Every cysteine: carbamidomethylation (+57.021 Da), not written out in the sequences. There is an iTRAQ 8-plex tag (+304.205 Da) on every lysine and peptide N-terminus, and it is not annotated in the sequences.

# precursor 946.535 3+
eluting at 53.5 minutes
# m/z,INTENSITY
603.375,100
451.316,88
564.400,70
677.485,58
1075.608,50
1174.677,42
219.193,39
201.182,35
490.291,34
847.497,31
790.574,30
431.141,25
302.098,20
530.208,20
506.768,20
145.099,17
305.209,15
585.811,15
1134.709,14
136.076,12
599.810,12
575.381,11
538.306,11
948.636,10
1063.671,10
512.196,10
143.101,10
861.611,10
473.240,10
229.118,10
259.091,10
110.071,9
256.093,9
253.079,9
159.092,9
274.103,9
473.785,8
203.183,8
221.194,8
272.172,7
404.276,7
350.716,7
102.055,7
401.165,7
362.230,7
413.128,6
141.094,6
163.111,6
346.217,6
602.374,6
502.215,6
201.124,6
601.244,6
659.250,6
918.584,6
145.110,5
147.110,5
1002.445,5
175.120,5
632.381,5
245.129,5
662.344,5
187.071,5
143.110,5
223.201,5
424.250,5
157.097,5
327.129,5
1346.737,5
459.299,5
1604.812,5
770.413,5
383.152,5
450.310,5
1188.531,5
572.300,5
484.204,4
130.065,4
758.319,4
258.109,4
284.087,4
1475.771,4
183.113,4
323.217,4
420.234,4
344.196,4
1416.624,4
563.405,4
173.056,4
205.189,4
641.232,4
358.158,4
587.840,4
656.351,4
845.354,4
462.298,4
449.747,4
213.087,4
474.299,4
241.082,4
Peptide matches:
- GQLPFVEVN(+0.98)GEEVADSAIIIK - 95%
Modified residues: deamidation on N9
Matched intensity: 59%
Source protein: Failed axon connections (C7M84_024465, A0A3R7SYW9)
Measured neutral mass: 2836.583 Da
Residues whose order the peaks leave open: P4-F5, V6-E7, N9-G10
Annotation:
- 451.32: y1 +K
- 564.40: y2 +I
- 677.49: y3 +I
- 790.57: y4 +I
- 861.61: y5 +A
- 948.64: y6 +S
- 1063.67: y7 +D
- 1134.71: y8 +A
- 362.23: b1 +G
- 490.29: b2 +Q
- 603.38: b3 +L
- 847.50: b5 +PF
- 1075.61: b7 +VE
- 1174.68: b8 +V
- 1346.74: b10 +N(+0.98)G
- 1475.77: b11 +E
- 1604.81: b12 +E
- 462.30: a2
- 575.38: a3
- 173.06: internal-N(+0.98)G
- 187.07: internal-GE
- 201.12: internal-VE-28
- 229.12: internal-VE
- 241.08: internal-EE-18
- 245.13: internal-PF
- 256.09: internal-ADS-18
- 259.09: internal-EE
- 274.10: internal-ADS
- 284.09: internal-N(+0.98)GE-18
- 302.10: internal-N(+0.98)GE
- 344.20: internal-PFV
- 358.16: internal-EEV
- 401.17: internal-EVN(+0.98)G
- 431.14: internal-N(+0.98)GEE
- 473.24: internal-PFVE
- 102.06: immonium E

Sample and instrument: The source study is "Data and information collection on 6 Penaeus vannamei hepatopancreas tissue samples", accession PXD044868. The sample comes from Penaeus vannamei. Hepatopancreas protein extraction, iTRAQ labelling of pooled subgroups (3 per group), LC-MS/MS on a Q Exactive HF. Sample details: material: hepatopancreas; treatment: white spot syndrome virus infection; time: 12 h post infection. Proteins were proteolysed with trypsin. Instrument of acquisition: Q Exactive HF.